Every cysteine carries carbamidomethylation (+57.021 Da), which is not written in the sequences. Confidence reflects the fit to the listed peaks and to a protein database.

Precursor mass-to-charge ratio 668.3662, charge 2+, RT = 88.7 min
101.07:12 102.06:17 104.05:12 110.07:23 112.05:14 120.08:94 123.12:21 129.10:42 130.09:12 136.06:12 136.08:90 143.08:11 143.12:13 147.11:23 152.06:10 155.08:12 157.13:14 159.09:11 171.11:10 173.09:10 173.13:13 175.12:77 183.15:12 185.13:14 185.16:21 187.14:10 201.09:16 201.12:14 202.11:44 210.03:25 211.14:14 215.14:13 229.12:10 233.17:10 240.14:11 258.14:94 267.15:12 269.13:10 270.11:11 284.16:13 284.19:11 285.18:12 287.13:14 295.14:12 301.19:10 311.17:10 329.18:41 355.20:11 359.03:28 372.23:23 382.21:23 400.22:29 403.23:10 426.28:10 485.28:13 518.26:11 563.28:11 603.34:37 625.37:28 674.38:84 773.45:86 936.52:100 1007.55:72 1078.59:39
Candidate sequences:
1) SGLAAYVASLIDR (confidence 99%)
Modifications: none
Formula: C59H98N16O19
Error: -1.2 ppm
Intensity explained: 58%
Backbone bonds with an ion: 8 of 12
Protein match: Glycolate Oxidase (GOX, D8LDI6)
Residues: 226-238
Neutral mass: 1334.718 Da
Peptide ends: one end was not made by the enzyme
Order taken from the database: S1-L3, S9-L10, I11-D12
Labelled peaks:
136.08: immonium Y
143.08: internal AA
143.12: internal GL-CO
157.13: internal LA-CO
171.11: internal GL
173.13: internal SL-CO
175.12: y1
185.13: internal LA
201.12: internal SL
229.12: internal ID
240.14: b3-H2O
258.14: b3
301.19: a4
311.17: b4-H2O
329.18: b4
372.23: a5
382.21: b5-H2O
400.22: b5
403.23: y3
563.28: b6
603.34: y5
674.38: y6
773.45: y7
936.52: y8
1007.55: y9
1078.59: y10

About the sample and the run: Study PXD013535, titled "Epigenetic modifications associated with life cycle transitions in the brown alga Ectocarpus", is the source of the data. Source organism: Ectocarpus siliculosus. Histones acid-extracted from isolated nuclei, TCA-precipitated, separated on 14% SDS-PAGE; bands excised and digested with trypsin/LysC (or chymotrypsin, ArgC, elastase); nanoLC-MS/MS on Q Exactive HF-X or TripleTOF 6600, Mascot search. Sample conditions: strain: Ec32; material: histones from isolated nuclei; extract: acid-extracted histones, SDS-PAGE gel band, protease digest. The proteins were cleaved with trypsin. Acquisition: HCD on Q Exactive HF-X.